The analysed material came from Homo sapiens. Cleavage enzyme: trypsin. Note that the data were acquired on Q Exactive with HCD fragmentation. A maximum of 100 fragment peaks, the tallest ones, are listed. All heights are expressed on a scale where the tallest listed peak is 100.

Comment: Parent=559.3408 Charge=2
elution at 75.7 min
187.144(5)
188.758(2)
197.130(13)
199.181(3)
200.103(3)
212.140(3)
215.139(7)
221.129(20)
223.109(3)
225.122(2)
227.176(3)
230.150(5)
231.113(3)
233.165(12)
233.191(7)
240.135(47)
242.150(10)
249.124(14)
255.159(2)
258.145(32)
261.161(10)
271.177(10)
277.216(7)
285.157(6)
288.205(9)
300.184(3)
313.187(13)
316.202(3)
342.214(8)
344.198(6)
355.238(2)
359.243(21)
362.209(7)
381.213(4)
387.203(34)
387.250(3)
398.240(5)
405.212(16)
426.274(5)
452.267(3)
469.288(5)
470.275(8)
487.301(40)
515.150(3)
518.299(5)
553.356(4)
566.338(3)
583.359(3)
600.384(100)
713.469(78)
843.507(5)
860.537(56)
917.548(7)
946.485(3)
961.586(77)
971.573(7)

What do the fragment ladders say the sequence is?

The 2+ precursor at m/z 559.3408 corresponds to a neutral mass of 1116.667 Da.

y ladder (C-terminus first), start = water + proton (19.018):
y2 288.205: +269.187 = possibly L/I + R (order not shown)
y3 359.243: +71.038 = A
y4 487.301: +128.058 = Q
y5 600.384: +113.083 = L/I
y6 713.469: +113.085 = L/I
y7 860.537: +147.068 = F
y8 961.586: +101.049 = T
From the last y ion up to MH+: 156.09 = possibly R, or G + V (order not shown)

b series, N-terminal end first, starting from the mass of a proton (1.007):
b2 258.145: +257.138 = possibly E + K, or R + T (order not shown)
b3 405.212: +147.067 = F
b4 518.299: +113.087 = L/I

Result: (156.09 Da)TFLLQA(269.187 Da), incomplete where a mass is shown. L stands for leucine or isoleucine, which have the same mass.

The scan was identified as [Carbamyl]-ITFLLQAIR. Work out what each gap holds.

Gap 156.09 -> [Carbamyl]-I (156.090)
Gap 269.187 -> IR (269.185)
The whole peptide comes to 1116.666 Da, against 1116.667 measured.

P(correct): 90%
Ion assignments: 199.181 int. LL-CO, 200.103 int. QA, 221.129 int. TF-CO, 227.176 int. LL, 230.150 a2, 231.113 int. TF-H2O, 233.165 int. FL-CO, 240.135 b2-H2O, 242.150 int. LQ, 249.124 int. TF, 258.145 b2, 261.161 int. FL, 271.177 y2-NH3, 288.205 y2, 313.187 int. LQA, 342.214 y3-NH3, 344.198 int. TFL-H2O, 355.238 int. LLQ, 359.243 y3, 362.209 int. TFL, 387.203 b3-H2O, 405.212 b3, 426.274 int. LLQA, 469.288 y4-H2O, 470.275 y4-NH3, 487.301 y4, 518.299 b4, 583.359 y5-NH3, 600.384 y5, 713.469 y6, 843.507 y7-NH3, 860.537 y7, 961.586 y8